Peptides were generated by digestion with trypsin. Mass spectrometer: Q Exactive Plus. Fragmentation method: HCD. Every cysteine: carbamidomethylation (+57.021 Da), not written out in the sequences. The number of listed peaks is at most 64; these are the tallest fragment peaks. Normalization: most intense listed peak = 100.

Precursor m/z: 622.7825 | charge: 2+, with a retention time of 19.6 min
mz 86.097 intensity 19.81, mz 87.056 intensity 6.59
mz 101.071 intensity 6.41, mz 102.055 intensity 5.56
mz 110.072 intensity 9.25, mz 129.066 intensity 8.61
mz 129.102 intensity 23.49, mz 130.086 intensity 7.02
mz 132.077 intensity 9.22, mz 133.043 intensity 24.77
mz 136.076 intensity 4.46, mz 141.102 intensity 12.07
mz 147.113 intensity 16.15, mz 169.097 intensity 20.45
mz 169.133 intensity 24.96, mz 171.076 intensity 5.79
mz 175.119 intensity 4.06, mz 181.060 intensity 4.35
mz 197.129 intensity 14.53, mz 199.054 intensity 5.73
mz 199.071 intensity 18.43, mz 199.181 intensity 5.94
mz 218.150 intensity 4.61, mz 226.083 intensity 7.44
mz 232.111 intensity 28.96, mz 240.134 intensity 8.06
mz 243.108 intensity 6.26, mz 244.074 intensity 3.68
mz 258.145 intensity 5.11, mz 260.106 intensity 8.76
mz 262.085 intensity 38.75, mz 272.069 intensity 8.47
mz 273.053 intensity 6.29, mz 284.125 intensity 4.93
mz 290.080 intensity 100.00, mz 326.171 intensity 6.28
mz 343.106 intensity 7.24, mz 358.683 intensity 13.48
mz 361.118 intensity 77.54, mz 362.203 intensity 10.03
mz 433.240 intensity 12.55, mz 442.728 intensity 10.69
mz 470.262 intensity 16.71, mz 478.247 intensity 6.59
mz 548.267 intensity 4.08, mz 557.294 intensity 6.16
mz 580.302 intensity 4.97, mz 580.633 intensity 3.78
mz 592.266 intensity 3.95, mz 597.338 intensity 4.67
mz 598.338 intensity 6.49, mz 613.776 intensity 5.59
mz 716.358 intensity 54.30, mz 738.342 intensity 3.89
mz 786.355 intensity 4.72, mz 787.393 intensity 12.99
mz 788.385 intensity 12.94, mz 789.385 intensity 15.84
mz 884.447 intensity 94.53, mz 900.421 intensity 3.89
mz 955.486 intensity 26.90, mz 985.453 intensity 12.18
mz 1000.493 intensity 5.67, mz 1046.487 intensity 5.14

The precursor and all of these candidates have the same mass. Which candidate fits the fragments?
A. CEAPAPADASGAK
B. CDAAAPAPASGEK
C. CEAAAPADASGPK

Candidate A, CEAPAPADASGAK. Looking at matched b and y ions, we get 14 for A, 1 for B and 7 for C.

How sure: 0.99
Interpreted peaks: [(290.080, "b2"), (884.447, "y10"), (361.118, "b3"), (716.358, "y8"), (262.085, "a2"), (955.486, "y11"), (133.043, "a1"), (129.102, "y1-H2O"), (169.097, "AP internal"), (147.113, "y1"), (358.683, "y8++"), (787.393, "y9"), (433.240, "y5"), (141.102, "AP-CO internal"), (442.728, "y10++"), (362.203, "y4"), (129.066, "GA internal"), (272.069, "b2-H2O"), (240.134, "APA internal"), (343.106, "b3-H2O"), (130.086, "y1-NH3"), (478.247, "y11++"), (101.071, "GA-CO internal"), (613.776, "precursor-H2O++"), (102.055, "E immonium"), (258.145, "y3-NH3"), (284.125, "PAD internal"), (218.150, "y2"), (548.267, "y6")]